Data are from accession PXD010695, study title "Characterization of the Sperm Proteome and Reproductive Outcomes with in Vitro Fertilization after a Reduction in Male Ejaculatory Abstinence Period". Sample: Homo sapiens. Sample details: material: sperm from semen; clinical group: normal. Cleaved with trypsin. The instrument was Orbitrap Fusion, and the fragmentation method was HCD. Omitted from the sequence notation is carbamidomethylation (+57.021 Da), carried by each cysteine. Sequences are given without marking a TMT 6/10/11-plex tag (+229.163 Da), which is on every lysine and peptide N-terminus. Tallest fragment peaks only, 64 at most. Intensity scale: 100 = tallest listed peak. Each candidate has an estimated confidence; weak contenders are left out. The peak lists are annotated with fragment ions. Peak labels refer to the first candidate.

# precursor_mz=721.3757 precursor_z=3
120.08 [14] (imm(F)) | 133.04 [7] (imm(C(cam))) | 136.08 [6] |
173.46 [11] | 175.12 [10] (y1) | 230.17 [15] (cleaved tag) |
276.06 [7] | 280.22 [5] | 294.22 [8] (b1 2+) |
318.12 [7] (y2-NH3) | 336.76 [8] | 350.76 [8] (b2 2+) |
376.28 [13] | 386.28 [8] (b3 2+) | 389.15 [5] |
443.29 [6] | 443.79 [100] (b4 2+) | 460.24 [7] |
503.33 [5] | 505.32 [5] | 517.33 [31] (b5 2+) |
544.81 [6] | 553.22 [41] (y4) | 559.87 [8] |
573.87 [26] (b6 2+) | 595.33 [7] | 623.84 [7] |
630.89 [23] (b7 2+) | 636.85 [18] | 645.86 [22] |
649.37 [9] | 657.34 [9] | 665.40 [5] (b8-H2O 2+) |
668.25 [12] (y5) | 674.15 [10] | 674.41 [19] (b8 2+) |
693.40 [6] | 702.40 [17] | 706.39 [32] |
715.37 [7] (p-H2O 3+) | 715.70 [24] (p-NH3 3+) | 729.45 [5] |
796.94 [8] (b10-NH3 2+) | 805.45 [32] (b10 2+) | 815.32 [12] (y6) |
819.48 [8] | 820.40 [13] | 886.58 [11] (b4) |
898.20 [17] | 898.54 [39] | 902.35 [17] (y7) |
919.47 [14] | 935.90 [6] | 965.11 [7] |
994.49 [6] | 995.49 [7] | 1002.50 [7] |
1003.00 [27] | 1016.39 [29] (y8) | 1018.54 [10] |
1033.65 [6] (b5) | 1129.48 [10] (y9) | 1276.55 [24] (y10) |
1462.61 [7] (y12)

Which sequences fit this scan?
1. KIADFLNSFDMSCR: 99%

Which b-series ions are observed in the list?
b1, b2, b3, b4, b5, b6, b7, b8 and b10.

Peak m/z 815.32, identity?
The ion at m/z 815.32 is y6, corresponding to the last 6 residues (FDMSCR), charge 1+.

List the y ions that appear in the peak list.
y1, y4, y5, y6, y7, y8, y9, y10 and y12.